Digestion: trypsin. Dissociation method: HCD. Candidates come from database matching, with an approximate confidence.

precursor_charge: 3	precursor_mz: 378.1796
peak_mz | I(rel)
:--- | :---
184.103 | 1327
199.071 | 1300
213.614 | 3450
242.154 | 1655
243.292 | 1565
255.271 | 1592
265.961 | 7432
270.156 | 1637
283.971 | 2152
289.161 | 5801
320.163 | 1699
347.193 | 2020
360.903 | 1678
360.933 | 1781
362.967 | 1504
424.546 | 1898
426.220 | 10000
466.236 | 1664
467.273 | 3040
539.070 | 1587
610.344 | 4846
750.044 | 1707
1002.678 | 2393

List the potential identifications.
- M(ox)LDM(ox)AIHNR, 99%

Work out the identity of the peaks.
- 213.614: y(3)^2
- 270.156: y(4)^2
- 289.161: y(2)
- 426.220: y(3)
- 610.344: y(5)

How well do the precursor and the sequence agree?
The deviation from the calculated m/z of 378.1794 is +0.4 ppm.

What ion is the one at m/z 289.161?
At m/z 289.161 the ion is y(2), which denotes the last 2 residues (NR), charge 1+.

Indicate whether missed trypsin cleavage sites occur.
No, none.